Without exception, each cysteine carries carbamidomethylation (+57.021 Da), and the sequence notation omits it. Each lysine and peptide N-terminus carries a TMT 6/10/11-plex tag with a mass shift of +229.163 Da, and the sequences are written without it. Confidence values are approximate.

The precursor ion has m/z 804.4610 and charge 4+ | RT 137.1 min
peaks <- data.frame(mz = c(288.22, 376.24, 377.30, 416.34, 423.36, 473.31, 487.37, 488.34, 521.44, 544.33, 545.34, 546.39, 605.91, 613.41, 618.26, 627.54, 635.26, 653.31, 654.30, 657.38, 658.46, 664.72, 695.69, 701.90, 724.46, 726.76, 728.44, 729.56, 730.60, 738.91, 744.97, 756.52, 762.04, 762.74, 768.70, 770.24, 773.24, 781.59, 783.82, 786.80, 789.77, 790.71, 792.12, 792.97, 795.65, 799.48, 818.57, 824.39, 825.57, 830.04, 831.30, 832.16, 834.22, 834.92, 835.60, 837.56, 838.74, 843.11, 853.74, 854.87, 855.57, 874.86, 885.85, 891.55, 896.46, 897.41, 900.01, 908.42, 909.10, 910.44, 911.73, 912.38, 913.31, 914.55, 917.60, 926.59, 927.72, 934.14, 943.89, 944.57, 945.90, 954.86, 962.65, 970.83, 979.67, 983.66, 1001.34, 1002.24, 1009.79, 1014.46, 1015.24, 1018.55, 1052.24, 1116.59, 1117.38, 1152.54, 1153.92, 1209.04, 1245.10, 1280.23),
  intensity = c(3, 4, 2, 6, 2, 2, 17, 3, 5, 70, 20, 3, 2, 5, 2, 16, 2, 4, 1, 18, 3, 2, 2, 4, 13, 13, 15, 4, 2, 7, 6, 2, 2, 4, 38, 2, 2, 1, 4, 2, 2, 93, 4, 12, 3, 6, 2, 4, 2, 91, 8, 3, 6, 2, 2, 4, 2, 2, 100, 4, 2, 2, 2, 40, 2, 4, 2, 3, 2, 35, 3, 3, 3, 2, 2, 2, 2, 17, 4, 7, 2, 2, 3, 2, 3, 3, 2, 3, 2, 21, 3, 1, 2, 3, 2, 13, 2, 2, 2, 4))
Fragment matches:
288.22,y2
416.34,y3
487.37,y4
544.33,y5
657.38,y6
728.44,y7
799.48,y8
983.66,y10
818.57,y16++
627.54,b7++
726.76,b9++
790.71,b10++
1116.59,b16++
1152.54,b17++
488.34,y4 iso1
545.34,y5 iso1
658.46,y6 iso1
729.56,y7 iso1
Top hit: IVQNKPDPTQPPIDTEALAALGAQLR
How sure: 99%
Calculated monoisotopic mass: 3213.8127 Da
Error: +0.7 ppm
Backbone bonds with an ion: 12 of 25
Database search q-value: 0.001
Species: Paratrimastix pyriformis
Precursor neutral mass: 3213.815 Da

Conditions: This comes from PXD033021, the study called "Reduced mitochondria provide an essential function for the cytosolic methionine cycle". Sample origin: Paratrimastix pyriformis. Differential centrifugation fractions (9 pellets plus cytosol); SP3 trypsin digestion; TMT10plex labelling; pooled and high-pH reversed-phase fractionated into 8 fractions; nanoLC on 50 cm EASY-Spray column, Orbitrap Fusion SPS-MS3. Sample details: material: cells; tmt channels: differential centrifugation subcellular fractions (LOPIT). The digestion used trypsin. The peptide ions were fragmented by CID; the mass spectrometer was Orbitrap Fusion. Expect fragment mass errors of up to 0.5 m/z.